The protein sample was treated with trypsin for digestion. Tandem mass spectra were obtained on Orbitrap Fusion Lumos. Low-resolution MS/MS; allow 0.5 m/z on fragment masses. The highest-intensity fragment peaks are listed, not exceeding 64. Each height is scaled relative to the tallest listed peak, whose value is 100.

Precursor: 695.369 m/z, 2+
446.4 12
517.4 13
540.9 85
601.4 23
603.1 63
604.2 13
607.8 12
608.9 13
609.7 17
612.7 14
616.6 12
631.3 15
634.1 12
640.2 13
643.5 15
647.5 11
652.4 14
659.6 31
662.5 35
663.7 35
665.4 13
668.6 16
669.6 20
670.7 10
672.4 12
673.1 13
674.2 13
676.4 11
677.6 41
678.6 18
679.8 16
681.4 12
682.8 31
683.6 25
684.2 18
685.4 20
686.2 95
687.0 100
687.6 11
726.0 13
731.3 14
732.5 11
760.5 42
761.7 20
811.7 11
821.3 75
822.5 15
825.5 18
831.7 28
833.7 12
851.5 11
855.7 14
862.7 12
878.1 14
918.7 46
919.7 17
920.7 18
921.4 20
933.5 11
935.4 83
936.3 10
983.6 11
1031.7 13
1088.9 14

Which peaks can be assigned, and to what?
446.4 y4, 517.4 y5, 609.7 y13^2+, 616.6 y6, 686.2 p-18^2+, 760.5 y8, 761.7 y8 iso1, 831.7 y9, 918.7 y10, 919.7 y10 iso1, 1031.7 y11, 1088.9 y12

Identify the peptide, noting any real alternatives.
TAEGLSAGSVAALSR
Estimated confidence: secure

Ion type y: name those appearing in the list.
y4, y5, y6, y8, y9, y10, y11, y12 and y13.

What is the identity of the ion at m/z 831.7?
What appears at m/z 831.7 is y9, namely the last 9 residues (AGSVAALSR), charge 1+.